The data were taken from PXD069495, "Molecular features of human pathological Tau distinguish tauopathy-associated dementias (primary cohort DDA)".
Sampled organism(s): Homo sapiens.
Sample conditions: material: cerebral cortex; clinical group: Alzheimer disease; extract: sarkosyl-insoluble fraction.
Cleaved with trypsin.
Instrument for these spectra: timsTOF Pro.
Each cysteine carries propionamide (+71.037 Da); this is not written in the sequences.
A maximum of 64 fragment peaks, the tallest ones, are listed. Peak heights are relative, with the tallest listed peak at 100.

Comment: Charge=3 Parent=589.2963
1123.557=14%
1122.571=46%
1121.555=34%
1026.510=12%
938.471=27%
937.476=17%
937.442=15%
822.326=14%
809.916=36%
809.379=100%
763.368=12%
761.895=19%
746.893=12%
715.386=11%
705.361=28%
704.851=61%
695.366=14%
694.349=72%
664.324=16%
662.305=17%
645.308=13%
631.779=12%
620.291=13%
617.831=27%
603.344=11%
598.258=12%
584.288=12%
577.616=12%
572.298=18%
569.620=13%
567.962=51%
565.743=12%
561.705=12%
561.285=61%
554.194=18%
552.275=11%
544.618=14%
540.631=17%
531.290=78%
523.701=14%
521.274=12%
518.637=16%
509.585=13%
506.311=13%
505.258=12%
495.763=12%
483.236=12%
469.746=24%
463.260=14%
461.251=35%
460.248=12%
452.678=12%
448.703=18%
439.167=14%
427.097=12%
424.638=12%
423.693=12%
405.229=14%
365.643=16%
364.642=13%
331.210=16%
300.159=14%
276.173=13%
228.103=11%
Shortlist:
1. M[Oxidation]PICLPSKDYAEVGR, 98%
Modifications: oxidation on M1; Theoretical neutral mass: 1764.8539 Da; Precursor mass error: +7.5 ppm; Matched intensity: 43%; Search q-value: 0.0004; Protein: Haptoglobin (HP, P00738); Position in protein: 263-277; Observed mass: 1764.867 Da; Specificity: one end was not made by the enzyme; Stretches of unproven order: P2-I3, P6-S7, V13-R15
Ions assigned: 331.210: y_3, 460.248: y_4, 531.290: y_5, 552.275: y_10-H2O 2+, 561.285: y_10 2+, 567.962: parent-CH4SO 3+, 617.831: y_11 2+, 645.308: b_5, 694.349: y_6, 704.851: y_12 2+, 809.379: y_7, 809.916: y_14 2+, 937.476: y_8, 1121.555: y_10